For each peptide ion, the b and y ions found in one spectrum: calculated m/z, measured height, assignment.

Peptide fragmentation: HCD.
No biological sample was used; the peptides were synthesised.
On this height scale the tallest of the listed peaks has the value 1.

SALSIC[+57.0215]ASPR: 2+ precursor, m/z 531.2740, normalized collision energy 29
159.0764 -> I=0.26 = b2
175.1190 -> I=0.02 = y1
272.1605 -> I=0.16 = b3
295.6394 -> I=0.04 = y5(2+)
359.2037 -> I=0.18 = y3
395.6974 -> I=0.02 = y7(2+)
430.2408 -> I=0.18 = y4
452.2395 -> I=0.06 = y8(2+)
590.2715 -> I=0.78 = y5
703.3556 -> I=0.41 = y6
790.3876 -> I=1.00 = y7
903.4717 -> I=0.24 = y8

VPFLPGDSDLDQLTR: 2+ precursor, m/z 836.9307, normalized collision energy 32
175.1190 -> I=0.02 = y1
197.1284 -> I=0.15 = b2
276.1666 -> I=0.01 = y2
344.1969 -> I=0.24 = b3
457.2809 -> I=0.12 = b4
517.3093 -> I=0.11 = y4
608.7938 -> I=0.20 = y11(2+)
632.3362 -> I=0.02 = y5
665.3359 -> I=0.06 = y12(2+)
745.4203 -> I=0.09 = y6
787.3965 -> I=0.03 = y14(2+)
860.4472 -> I=0.02 = y7
947.4792 -> I=0.11 = y8
1062.5062 -> I=0.03 = y9
1119.5277 -> I=0.09 = y10
1216.5804 -> I=1.00 = y11
1329.6644 -> I=0.08 = y12
1476.7329 -> I=0.08 = y13

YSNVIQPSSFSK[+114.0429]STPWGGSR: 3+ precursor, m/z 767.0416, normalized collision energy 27
175.1190 -> I=0.02 = y1
251.1026 -> I=0.06 = b2
319.1725 -> I=0.02 = y3
330.1666 -> I=0.07 = y6(2+)
365.1456 -> I=0.17 = b3
376.1939 -> I=0.05 = y4
464.2140 -> I=0.18 = b4
545.2755 -> I=0.01 = y9(2+)
562.2732 -> I=0.04 = y5
577.2980 -> I=0.08 = b5
588.7914 -> I=0.03 = y10(2+)
659.3260 -> I=0.35 = y6
662.3256 -> I=0.02 = y11(2+)
705.3566 -> I=0.08 = b6
705.8417 -> I=0.02 = y12(2+)
749.3577 -> I=0.05 = y13(2+)
760.3737 -> I=0.09 = y7
797.8840 -> I=1.00 = y14(2+)
847.4057 -> I=0.15 = y8
861.9133 -> I=0.10 = y15(2+)
918.4554 -> I=0.24 = y16(2+)
967.9896 -> I=0.06 = y17(2+)
1025.0111 -> I=0.05 = y18(2+)
1068.5271 -> I=0.04 = y19(2+)
1089.5436 -> I=0.03 = y9
1176.5756 -> I=0.05 = y10
1323.6440 -> I=0.02 = y11
1410.6760 -> I=0.01 = y12
1594.7609 -> I=0.09 = y14

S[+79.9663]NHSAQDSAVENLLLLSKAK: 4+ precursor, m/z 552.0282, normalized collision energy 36
147.1128 -> I=0.21 = y1
218.1499 -> I=0.17 = y2
346.2449 -> I=0.15 = y3
433.2769 -> I=0.58 = y4
454.1507 -> I=0.11 = b8(2+)
506.1395 -> I=0.09 = b4
539.2035 -> I=0.10 = b10(2+)
546.3610 -> I=0.61 = y5
564.8530 -> I=0.15 = y10(2+)
614.3872 -> I=0.15 = y11(2+)
659.4450 -> I=1.00 = y6
705.2352 -> I=0.18 = b6
772.5291 -> I=0.51 = y7
820.2621 -> I=0.10 = b7
885.6132 -> I=0.12 = y8
978.3313 -> I=0.19 = b9
999.6561 -> I=0.22 = y9
1128.6987 -> I=0.17 = y10

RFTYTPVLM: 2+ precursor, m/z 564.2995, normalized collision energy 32
150.0583 -> I=0.34 = y1
263.1424 -> I=0.35 = y2
335.1714 -> I=0.04 = b5(2+)
383.6978 -> I=0.03 = b6(2+)
459.2636 -> I=0.03 = y4
568.2878 -> I=0.06 = b4
669.3355 -> I=0.55 = b5
766.3882 -> I=0.05 = b6
865.4567 -> I=1.00 = b7
978.5407 -> I=0.23 = b8

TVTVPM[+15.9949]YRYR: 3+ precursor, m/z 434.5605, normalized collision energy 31
175.1190 -> I=0.10 = y1
201.1234 -> I=0.36 = b2
302.1711 -> I=0.03 = b3
329.1770 -> I=0.03 = y4(2+)
338.1823 -> I=0.03 = y2
451.2211 -> I=0.66 = y6(2+)
500.7553 -> I=0.12 = y7(2+)
551.2791 -> I=1.00 = y8(2+)
600.8134 -> I=0.05 = y9(2+)
657.3467 -> I=0.02 = y4
901.4349 -> I=0.10 = y6

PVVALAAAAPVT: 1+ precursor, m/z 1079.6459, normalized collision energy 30
197.1284 -> I=0.30 = b2
296.1969 -> I=0.52 = b3
316.1867 -> I=0.14 = y3
367.2340 -> I=0.82 = b4
387.2238 -> I=0.04 = y4
480.3181 -> I=0.55 = b5
551.3552 -> I=0.79 = b6
622.3923 -> I=1.00 = b7
693.4294 -> I=0.82 = b8
764.4665 -> I=0.17 = b9

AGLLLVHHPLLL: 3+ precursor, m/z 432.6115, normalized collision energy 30
129.0659 -> I=0.23 = b2
132.1019 -> I=1.00 = y1
242.1499 -> I=0.68 = b3
245.1860 -> I=0.61 = y2
355.2340 -> I=0.31 = b4
421.2558 -> I=0.37 = b8(2+)
455.3228 -> I=0.18 = y4
468.3181 -> I=0.08 = b5
469.7822 -> I=0.16 = b9(2+)
526.3242 -> I=0.42 = b10(2+)
527.8422 -> I=0.11 = y9(2+)
612.8950 -> I=0.21 = y11(2+)
704.4454 -> I=0.17 = b7
729.4406 -> I=0.16 = y6
828.5090 -> I=0.21 = y7
841.5043 -> I=0.70 = b8
938.5571 -> I=0.08 = b9
941.5931 -> I=0.22 = y8

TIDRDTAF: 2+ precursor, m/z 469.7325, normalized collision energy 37
166.0863 -> I=1.00 = y1
215.1390 -> I=0.11 = b2
237.1234 -> I=0.09 = y2
301.1506 -> I=0.02 = b5(2+)
330.1660 -> I=0.01 = b3
338.1711 -> I=0.01 = y3
486.2671 -> I=0.06 = b4
601.2940 -> I=0.26 = b5
609.2991 -> I=0.20 = y5
702.3417 -> I=0.33 = b6
724.3260 -> I=0.95 = y6
773.3788 -> I=0.20 = b7
837.4101 -> I=0.11 = y7

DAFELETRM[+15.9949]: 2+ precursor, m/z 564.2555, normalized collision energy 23
166.0532 -> I=0.36 = y1
187.0713 -> I=0.26 = b2
322.1544 -> I=0.12 = y2
333.1680 -> I=0.02 = y5(2+)
334.1397 -> I=0.49 = b3
397.6893 -> I=0.03 = y6(2+)
423.2020 -> I=0.39 = y3
463.1823 -> I=0.54 = b4
471.2235 -> I=0.95 = y7(2+)
481.7325 -> I=0.04 = b8(2+)
552.2446 -> I=1.00 = y4
576.2664 -> I=0.22 = b5
665.3287 -> I=1.00 = y5
705.3090 -> I=0.07 = b6
794.3713 -> I=0.66 = y6
806.3567 -> I=0.02 = b7
941.4397 -> I=0.18 = y7
962.4578 -> I=0.16 = b8

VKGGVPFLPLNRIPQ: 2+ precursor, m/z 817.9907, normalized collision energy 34
147.0764 -> I=0.05 = y1
228.1707 -> I=0.06 = b2
244.1292 -> I=0.08 = y2
285.1921 -> I=0.02 = b3
342.2136 -> I=0.23 = b4
357.2133 -> I=0.01 = y3
441.2820 -> I=0.11 = b5
513.3143 -> I=0.01 = y4
627.3573 -> I=0.02 = y5
768.4565 -> I=0.03 = y14(2+)
798.4872 -> I=0.03 = b8
837.4941 -> I=0.32 = y7
950.5782 -> I=0.06 = y8
1097.6466 -> I=0.05 = y9
1194.6993 -> I=1.00 = y10
1293.7678 -> I=0.02 = y11
1350.7892 -> I=0.03 = y12
1407.8107 -> I=0.17 = y13

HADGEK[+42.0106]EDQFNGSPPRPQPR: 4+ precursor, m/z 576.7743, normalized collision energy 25
324.1302 -> I=0.02 = b3
340.6536 -> I=0.23 = b6(2+)
405.1748 -> I=0.14 = b7(2+)
418.2230 -> I=0.02 = y11(3+)
424.2485 -> I=0.14 = y7(2+)
460.9092 -> I=0.03 = y12(3+)
462.6883 -> I=0.12 = b8(2+)
467.7645 -> I=0.02 = y8(2+)
496.2752 -> I=0.38 = y9(2+)
497.2831 -> I=0.06 = y4
499.2515 -> I=0.02 = y13(3+)
510.1943 -> I=0.13 = b5
526.7176 -> I=0.02 = b9(2+)
553.2967 -> I=1.00 = y10(2+)
600.2518 -> I=0.13 = b10(2+)
626.8309 -> I=0.83 = y11(2+)
680.2998 -> I=0.29 = b6
690.8602 -> I=0.28 = y12(2+)
748.3737 -> I=0.37 = y13(2+)
809.3424 -> I=0.21 = b7
812.8950 -> I=0.17 = y14(2+)
924.3694 -> I=0.08 = b8
1052.4280 -> I=0.14 = b9